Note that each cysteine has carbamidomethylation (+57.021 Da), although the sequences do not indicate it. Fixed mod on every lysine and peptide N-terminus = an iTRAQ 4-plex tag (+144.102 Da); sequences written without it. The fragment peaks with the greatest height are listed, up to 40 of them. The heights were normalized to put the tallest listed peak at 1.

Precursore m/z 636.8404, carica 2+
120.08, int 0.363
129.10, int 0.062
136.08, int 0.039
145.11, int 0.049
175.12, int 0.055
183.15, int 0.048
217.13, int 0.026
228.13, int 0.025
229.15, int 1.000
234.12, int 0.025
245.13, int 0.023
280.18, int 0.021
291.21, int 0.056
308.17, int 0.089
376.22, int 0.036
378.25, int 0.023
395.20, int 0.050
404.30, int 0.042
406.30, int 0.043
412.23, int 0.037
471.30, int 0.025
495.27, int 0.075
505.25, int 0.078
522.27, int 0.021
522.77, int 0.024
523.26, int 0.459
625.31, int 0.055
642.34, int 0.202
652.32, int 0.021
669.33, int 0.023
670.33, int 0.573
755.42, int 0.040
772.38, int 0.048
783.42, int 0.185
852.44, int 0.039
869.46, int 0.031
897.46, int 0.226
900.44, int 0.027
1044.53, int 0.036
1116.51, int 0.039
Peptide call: YSQFINFPI
Certainty: 0.99
Mods: only the fixed ones; Chemical formula: C60[13C]3H89N12[15N]O15; Theoretical neutral mass: 1271.6672 Da; Precursor error: -0.8 ppm; Intensity explained: 84%; Protein: Endoplasmin (Hsp90b1, P08113); Location: 271-279; Organism: Mus musculus; Residues the ladder does not order: P8-I9
Identified fragments:
imm F	120.08
imm Y	136.08
cleaved tag	145.11
int(FP-CO)	217.13
int(IN)	228.13
y2	229.15
int(FP)	245.13
a1	280.18
b1	308.17
y3	376.22
b2	395.20
a3	495.27
b3-H2O	505.25
b3	523.26
a4	642.34
b4-H2O	652.32
b4	670.33
a5	755.42
b5	783.42
a6	869.46
b6	897.46
b7	1044.53

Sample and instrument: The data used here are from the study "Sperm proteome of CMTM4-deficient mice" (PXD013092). Origin (species): Mus musculus. Protein digestion was performed with trypsin. Mass spectrometer: Q Exactive.